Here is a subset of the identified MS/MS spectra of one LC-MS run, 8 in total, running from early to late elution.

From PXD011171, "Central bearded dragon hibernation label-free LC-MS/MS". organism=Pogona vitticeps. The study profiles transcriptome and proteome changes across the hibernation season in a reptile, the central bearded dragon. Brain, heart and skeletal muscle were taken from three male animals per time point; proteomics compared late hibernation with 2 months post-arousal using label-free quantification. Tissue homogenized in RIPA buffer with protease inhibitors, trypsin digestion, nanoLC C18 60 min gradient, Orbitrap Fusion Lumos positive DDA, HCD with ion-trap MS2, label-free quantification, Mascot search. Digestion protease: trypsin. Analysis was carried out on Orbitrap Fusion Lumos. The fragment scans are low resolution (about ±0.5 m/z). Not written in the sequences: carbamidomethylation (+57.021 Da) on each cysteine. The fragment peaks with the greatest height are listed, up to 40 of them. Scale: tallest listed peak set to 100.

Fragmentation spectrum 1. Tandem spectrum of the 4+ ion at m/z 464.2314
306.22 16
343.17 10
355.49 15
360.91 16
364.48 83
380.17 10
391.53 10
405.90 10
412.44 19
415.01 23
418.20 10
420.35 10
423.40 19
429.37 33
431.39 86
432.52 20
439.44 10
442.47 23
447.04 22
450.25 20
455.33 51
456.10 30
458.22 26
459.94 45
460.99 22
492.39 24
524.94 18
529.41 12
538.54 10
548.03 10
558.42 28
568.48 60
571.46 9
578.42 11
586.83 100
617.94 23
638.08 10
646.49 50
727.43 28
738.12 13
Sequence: GHGQPSSQKKAQQADMR
Est. probability: 90%
Intensity explained: 14%; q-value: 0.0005; Protein match: Protein bassoon isoform X1 (BSN, A0ABM5FKL8); Residues whose order the peaks leave open: G1-Q4, P5-Q8, K9-Q12, A14-D15, M16-R17
Matched peaks: 455.33 b13(3+), 492.39 y4 or y13(3+), 617.94 b12(2+), 306.22 y2, 738.12 y13(2+), 380.17 b4, 538.54 y9(2+)

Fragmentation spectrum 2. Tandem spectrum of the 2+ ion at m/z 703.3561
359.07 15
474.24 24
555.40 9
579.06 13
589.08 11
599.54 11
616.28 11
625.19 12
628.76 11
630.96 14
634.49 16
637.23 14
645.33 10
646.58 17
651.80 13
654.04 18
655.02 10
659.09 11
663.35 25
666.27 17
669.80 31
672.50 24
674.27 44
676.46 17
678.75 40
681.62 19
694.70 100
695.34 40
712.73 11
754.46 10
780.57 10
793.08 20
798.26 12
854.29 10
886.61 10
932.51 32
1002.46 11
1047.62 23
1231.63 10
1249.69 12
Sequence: RSDDNETALKTR
Est. probability: 90%
Intensity explained: 28%; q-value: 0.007; Protein match: Adenylate kinase 2, mitochondrial (AK2, A0A6J0U8C5); Residues whose order the peaks leave open: S2-D3, N5-L9, K10-T11
Matched peaks: 694.70 prec-H2O(2+), 932.51 y8, 474.24 b4, 1047.62 y9, 1249.69 y11, 1002.46 b9, 1231.63 b11

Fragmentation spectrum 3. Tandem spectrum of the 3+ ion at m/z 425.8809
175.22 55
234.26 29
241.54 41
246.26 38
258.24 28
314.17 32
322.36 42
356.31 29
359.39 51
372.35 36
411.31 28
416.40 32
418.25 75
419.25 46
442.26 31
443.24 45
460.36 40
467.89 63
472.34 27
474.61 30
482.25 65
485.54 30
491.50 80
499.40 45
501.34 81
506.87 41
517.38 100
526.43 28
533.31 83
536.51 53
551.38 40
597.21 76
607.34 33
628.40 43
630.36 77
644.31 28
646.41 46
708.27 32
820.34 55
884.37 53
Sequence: SRQEEEGTLAR
Est. probability: 99%
Intensity explained: 30%; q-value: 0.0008; Protein match: Amyloid-beta A4 precursor protein-binding family A member 1 isoform X1 (APBA1, A0ABM5FSA5); Residues whose order the peaks leave open: S1-Q3
Matched peaks: 517.38 y5, 501.34 b4, 630.36 b5, 175.22 y1, 359.39 y3, 646.41 y6, 551.38 b10(2+), 460.36 y4, 246.26 y2, 372.35 b3

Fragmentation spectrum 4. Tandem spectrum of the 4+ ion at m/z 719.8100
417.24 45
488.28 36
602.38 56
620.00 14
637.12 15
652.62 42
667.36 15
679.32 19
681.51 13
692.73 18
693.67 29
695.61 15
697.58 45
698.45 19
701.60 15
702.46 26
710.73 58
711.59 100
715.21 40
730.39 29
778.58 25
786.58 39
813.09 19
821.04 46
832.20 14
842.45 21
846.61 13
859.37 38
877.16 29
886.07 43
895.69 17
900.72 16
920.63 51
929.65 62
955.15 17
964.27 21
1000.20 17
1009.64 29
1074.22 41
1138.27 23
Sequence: SSESGRQESGGEGHGLSQSCEQNAGGQR
Est. probability: 90%
Intensity explained: 49%; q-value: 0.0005; Protein match: LIM domain-containing protein 1 (LIMD1, A0A6J0UHL6); Residues whose order the peaks leave open: S1-H14, G15-L16, S17-Q18, G25-R28
Matched peaks: 929.65 b19(2+), 602.38 y6, 920.63 b19-H2O(2+), 821.04 b24(3+), 417.24 y4, 886.07 b18(2+), 1074.22 b21(2+), 859.37 y8, 488.28 y5, 730.39 y7, 693.67 b14(2+), 1009.64 b20(2+), 778.58 b16(2+), 1138.27 b22(2+), 842.45 y8-NH3, 813.09 b17-H2O(2+), 620.00 b19(3+)

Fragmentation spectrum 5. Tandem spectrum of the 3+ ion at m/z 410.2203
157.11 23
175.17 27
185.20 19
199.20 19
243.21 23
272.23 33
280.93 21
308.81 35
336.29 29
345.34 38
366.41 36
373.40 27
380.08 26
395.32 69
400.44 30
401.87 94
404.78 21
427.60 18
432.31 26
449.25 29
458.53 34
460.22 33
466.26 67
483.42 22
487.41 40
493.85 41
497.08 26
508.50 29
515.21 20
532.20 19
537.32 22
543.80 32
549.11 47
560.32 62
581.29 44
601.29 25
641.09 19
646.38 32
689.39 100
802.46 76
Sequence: GGQAIIECKPR
Est. probability: 99%
Intensity explained: 46%; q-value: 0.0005; Protein match: Contactin-1 (CNTN1, A0ABM5GG22); Residues whose order the peaks leave open: G1-Q3
Matched peaks: 689.39 y5, 401.87 y6(2+), 802.46 y6, 560.32 y4, 493.85 y8(2+), 345.34 y5(2+), 458.53 y7(2+), 272.23 y2, 400.44 y3, 449.25 y7-H2O(2+), 336.29 y5-H2O(2+), 175.17 y1, 157.11 y1-H2O, 243.21 b3, 280.93 y4(2+)

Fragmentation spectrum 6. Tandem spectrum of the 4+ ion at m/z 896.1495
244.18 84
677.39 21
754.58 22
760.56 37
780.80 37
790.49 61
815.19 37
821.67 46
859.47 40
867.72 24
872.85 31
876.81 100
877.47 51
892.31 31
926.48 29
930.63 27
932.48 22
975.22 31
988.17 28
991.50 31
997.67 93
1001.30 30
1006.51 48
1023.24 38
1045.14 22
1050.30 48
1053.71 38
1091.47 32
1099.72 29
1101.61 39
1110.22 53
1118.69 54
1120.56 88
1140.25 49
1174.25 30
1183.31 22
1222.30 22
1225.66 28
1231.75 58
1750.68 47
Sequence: STAKSSDISENPEELGSDRINSSDANSGDCVDPK
Est. probability: 90%
Intensity explained: 45%; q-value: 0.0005; Protein match: Jupiter microtubule associated homolog 1 (JPT1, A0A6J0UMN9); Residues whose order the peaks leave open: S1-D7, I8-E10, E14-L15, G16-A25, N26-D32, P33-K34
Matched peaks: 997.67 y19(2+), 1120.56 b11, 244.18 y2, 790.49 b8 or y7, 1231.75 y23(2+), 1118.69 y21(2+), 877.47 b9 or y8, 1006.51 b10, 821.67 y23(3+), 859.47 b9-H2O or y24(3+), 991.50 y9, 1174.25 y22-H2O(2+), 1183.31 y22(2+), 1045.14 y20-H2O(2+), 677.39 b7

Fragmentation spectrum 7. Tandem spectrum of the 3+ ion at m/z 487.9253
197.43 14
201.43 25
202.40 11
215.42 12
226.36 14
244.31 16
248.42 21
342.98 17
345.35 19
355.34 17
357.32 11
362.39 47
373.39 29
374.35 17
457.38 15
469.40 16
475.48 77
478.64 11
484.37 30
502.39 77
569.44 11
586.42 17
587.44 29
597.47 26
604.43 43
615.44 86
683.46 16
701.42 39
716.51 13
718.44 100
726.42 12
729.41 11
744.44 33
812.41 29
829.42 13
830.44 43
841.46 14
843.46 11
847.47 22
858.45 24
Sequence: KLMELENELNTK
Est. probability: 99%
Intensity explained: 61%; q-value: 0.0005; Protein match: Afadin isoform X1 (AFDN, A0A6J0UT90); Residues whose order the peaks leave open: K1-E4, N10-K12
Matched peaks: 718.44 y6, 615.44 b5, 475.48 y4, 502.39 b4, 362.39 y3, 604.43 y5, 744.44 b6, 484.37 b4-H2O, 587.44 y5-NH3 or a5, 597.47 b5-H2O, 858.45 b7, 847.47 y7, 345.35 a3, 586.42 y5-H2O, 355.34 b3-H2O, 457.38 y4-H2O

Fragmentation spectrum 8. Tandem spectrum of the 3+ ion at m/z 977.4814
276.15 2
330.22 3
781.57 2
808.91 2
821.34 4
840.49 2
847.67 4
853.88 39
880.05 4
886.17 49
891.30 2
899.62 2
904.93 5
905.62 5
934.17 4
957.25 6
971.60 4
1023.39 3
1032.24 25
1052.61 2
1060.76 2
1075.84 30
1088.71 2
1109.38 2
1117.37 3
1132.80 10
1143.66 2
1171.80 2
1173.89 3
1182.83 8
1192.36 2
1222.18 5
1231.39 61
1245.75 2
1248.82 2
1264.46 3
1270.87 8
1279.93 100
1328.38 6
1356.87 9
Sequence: AFGPPPTLSPVSYSSSSSRFASASSAGATR
Est. probability: 90%
Intensity explained: 83%; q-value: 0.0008; Protein match: Peripherin isoform X1 (PRPH, A0ABM5FNU1); Residues whose order the peaks leave open: A1-F2, T7-L8, P10-V11, S12-Y13, S14-R30
Matched peaks: 1279.93 y26(2+), 1231.39 y25(2+), 886.17 y27(3+), 853.88 y26(3+), 1075.84 y22(2+), 1032.24 y21(2+), 1356.87 y28(2+), 1270.87 y26-H2O(2+), 1182.83 y24(2+), 1222.18 y25-H2O(2+), 904.93 y28(3+), 971.60 prec-H2O(3+), 934.17 y19(2+), 821.34 y25(3+), 330.22 y3-NH3, 840.49 a9, 808.91 y17(2+), 781.57 b8